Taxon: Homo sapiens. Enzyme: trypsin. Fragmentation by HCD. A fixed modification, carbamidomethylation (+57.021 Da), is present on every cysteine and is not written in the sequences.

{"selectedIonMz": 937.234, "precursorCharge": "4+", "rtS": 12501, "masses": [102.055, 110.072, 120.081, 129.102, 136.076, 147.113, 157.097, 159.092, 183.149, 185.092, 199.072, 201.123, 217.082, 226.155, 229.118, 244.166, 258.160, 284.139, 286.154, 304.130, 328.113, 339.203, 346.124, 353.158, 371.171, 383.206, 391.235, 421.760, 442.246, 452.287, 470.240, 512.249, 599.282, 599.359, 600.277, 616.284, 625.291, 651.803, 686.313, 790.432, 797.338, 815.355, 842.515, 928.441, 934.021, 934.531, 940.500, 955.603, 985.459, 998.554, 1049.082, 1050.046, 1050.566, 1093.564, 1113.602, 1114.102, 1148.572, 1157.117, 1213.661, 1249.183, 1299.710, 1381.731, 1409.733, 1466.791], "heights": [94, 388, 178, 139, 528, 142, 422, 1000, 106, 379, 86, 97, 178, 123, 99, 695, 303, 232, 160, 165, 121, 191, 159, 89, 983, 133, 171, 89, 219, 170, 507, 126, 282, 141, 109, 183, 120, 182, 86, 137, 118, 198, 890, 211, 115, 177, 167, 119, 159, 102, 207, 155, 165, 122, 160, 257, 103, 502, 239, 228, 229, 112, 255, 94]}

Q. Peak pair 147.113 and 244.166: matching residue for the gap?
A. Difference 97.053, in line with proline (P) (residue mass 97.053).

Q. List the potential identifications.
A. SPWVESEIGYTALSETESPRLFSSHLPIQLFPK
Match confidence: 98%

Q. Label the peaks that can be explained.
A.
| m/z | ion |
|---|---|
| 102.055 | imm. E |
| 110.072 | imm. H |
| 120.081 | imm. F |
| 129.102 | y1-H2O |
| 136.076 | imm. Y |
| 147.113 | y1 |
| 157.097 | a2 |
| 159.092 | imm. W |
| 185.092 | b2 |
| 199.072 | int(ES-H2O) |
| 201.123 | int(LS) |
| 217.082 | int(ES) |
| 226.155 | y2-H2O |
| 229.118 | int(VE) |
| 244.166 | y2 |
| 258.160 | int(WV-CO) |
| 284.139 | int(PW) |
| 286.154 | int(WV) |
| 328.113 | int(ESE-H2O) |
| 339.203 | int(PIQ) |
| 346.124 | int(ESE) |
| 353.158 | b3-H2O |
| 371.171 | b3 |
| 383.206 | int(PWV) |
| 391.235 | y3 |
| 421.760 | y7^2+ |
| 442.246 | a4 |
| 452.287 | int(LPIQ) |
| 470.240 | b4 |
| 512.249 | int(PWVE) |
| 599.282 | b5 |
| 599.359 | int(PIQLF) |
| 686.313 | b6 |
| 797.338 | b7-H2O |
| 815.355 | b7 |
| 842.515 | y7 |
| 928.441 | b8 |
| 955.603 | y8 |
| 985.459 | b9 |
| 998.554 | y17^2+ |
| 1049.082 | y18^2+ |
| 1113.602 | y19^2+ |
| 1114.102 | y19^2+ 13C |
| 1157.117 | y20^2+ |
| 1213.661 | y21^2+ |
| 1249.183 | y22^2+ |
| 1299.710 | y23^2+ |
| 1409.733 | y25^2+ |